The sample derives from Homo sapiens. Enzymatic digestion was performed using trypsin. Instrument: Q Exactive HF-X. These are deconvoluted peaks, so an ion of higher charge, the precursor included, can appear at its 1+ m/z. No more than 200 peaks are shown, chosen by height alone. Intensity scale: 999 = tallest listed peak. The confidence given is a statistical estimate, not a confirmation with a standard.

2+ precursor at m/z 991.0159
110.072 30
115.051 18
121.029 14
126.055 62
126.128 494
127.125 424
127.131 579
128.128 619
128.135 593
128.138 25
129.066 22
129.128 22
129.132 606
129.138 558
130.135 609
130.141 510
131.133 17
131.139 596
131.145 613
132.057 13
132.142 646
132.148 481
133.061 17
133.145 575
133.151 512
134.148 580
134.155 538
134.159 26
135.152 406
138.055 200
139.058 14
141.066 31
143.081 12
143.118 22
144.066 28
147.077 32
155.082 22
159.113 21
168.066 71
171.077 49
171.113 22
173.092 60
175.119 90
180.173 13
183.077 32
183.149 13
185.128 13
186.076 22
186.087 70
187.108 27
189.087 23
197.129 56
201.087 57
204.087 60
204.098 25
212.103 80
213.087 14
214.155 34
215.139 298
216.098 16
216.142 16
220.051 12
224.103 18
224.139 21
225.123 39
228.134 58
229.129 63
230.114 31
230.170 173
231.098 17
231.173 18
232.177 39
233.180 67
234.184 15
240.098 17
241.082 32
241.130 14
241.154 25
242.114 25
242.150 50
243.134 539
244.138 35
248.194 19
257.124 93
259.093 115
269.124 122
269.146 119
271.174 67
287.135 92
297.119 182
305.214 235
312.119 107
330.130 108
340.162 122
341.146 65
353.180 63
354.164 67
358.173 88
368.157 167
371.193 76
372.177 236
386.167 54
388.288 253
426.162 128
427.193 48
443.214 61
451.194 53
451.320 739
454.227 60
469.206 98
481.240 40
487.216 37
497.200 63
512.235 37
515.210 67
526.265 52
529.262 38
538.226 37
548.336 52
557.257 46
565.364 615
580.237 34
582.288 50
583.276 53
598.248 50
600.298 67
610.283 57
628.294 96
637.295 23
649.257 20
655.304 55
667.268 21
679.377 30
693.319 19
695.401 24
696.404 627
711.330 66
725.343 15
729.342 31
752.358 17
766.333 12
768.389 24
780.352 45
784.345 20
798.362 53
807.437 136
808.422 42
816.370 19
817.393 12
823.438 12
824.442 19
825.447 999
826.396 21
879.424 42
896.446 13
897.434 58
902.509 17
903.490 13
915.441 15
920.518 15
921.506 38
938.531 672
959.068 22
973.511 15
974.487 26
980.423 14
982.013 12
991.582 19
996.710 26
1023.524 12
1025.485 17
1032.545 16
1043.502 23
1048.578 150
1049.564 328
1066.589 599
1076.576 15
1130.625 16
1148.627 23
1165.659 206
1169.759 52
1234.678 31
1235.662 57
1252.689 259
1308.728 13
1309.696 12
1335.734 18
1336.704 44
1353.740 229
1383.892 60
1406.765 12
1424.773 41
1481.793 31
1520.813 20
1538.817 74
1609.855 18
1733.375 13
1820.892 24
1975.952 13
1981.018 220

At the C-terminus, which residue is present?
The residue is lysine (K).

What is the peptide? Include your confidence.
LEEAGGATSVQIEMNK(tmtpro)
Probability correct: 0.99

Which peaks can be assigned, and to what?
451.32 y1 +K(tmtpro) | 565.36 y2 +N | 696.40 y3 +M | 825.45 y4 +E | 938.53 y5 +I | 1066.59 y6 +Q | 1165.66 y7 +V | 1252.69 y8 +S | 1353.74 y9 +T | 1424.77 y10 +A | 1481.79 y11 +G | 1538.82 y12 +G | 1609.86 y13 +A | 243.13 b2 +LE | 372.18 b3 +E | 443.21 b4 +A | 557.26 b6 +GG | 628.29 b7 +A | 729.34 b8 +T | 816.37 b9 +S | 915.44 b10 +V | 1043.50 b11 +Q | 548.34 y2-NH3 | 679.38 y3-NH3 | 807.44 y4-H2O | 808.42 y4-NH3 | 920.52 y5-H2O | 921.51 y5-NH3 | 1048.58 y6-H2O | 1049.56 y6-NH3 | 1148.63 y7-NH3 | 1234.68 y8-H2O | 1235.66 y8-NH3 | 1335.73 y9-H2O | 1336.70 y9-NH3 | 1406.77 y10-H2O | 1520.81 y12-H2O | 225.12 b2-H2O | 354.16 b3-H2O | 610.28 b7-H2O | 711.33 b8-H2O | 798.36 b9-H2O | 897.43 b10-H2O | 1025.49 b11-H2O | 215.14 a2 | 529.26 a6 | 600.30 a7 | 982.01 prec-H2O++ | 1981.02 prec | 115.05 GG internal | 129.07 AG internal | 155.08 AT-H2O internal | 159.11 SV-CO internal | 171.08 TS-H2O internal | 173.09 AT internal | 183.08 EA-H2O internal | 186.09 AGG internal | 187.11 SV internal | 189.09 TS internal | 201.09 EA internal | 212.10 GAT-H2O internal | 214.16 QI-CO internal | 228.13 VQ internal | 230.11 GAT internal | 231.10 EE-CO internal | 241.08 EE-H2O internal | 242.15 QI internal | 257.12 AGGA internal | 259.09 EE internal | 287.14 GGAT internal | 312.12 EEA-H2O internal | 330.13 EEA internal | 353.18 QIE-H2O internal | 371.19 QIE internal | 305.21 intact tag | 126.13 tag reporter | 127.13 tag reporter | 127.13 tag reporter | 128.13 tag reporter | 128.14 tag reporter | 128.14 tag reporter | 129.13 tag reporter | 129.13 tag reporter | 129.14 tag reporter | 130.14 tag reporter | 130.14 tag reporter | 131.13 tag reporter | 131.14 tag reporter | 131.15 tag reporter | 132.14 tag reporter | 132.15 tag reporter | 133.15 tag reporter | 133.15 tag reporter | 134.15 tag reporter | 134.16 tag reporter | 134.16 tag reporter | 135.15 tag reporter | 216.14 a2 M+1 | 244.14 b2 M+1

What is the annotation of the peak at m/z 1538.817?
The ion observed at m/z 1538.817 is y12. It represents the last 12 residues (GGATSVQIEMNK), charge 1+.

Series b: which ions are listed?
b2, b3, b4, b6, b7, b8, b9, b10 and b11.

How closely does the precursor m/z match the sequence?
Against the calculated m/z of 991.0152, the error is +0.7 ppm.